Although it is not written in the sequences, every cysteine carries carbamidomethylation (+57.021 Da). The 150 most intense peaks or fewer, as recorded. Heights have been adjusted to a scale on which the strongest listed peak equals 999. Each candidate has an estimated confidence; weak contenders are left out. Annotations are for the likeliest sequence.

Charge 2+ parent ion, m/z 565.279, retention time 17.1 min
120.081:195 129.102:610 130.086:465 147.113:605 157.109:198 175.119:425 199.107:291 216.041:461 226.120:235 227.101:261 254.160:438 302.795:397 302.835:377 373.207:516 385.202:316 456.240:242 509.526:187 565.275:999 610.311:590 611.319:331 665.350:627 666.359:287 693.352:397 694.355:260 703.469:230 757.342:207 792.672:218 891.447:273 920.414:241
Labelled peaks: 147.113 y1, 373.207 y3, 254.160 b2, 385.202 b3, 610.311 b5, 757.342 b6, 129.102 y1-H2O, 130.086 y1-NH3, 693.352 b6-CH4SO, 565.275 p(2+), 611.319 b5+i, 694.355 b6-CH4SO+i
Putative peptide: RPMPQM(+15.99)PEK
Chance of being right: 99%
Not ruled out: -
Mods: oxidation on M6
Calculated monoisotopic mass: 1128.5420 Da
Bonds covered: 5 of 8
Protein: Amino acid permease (PMI0843, B4ETB2)
Taxon: Proteus mirabilis
Order taken from the database: R1-P2, P4-Q5, P7-E8

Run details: Species in the dataset: Candida albicans and Proteus mirabilis HI4320. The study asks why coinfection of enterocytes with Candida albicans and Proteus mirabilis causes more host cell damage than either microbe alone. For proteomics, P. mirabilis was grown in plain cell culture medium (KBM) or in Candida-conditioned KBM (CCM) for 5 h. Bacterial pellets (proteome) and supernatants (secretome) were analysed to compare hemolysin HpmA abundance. Sample details: strain: HI4320; medium: KBM cell culture medium; treatment: none (unconditioned medium); time: 5 h. For digestion, trypsin was used. MS instrument: Q Exactive HF.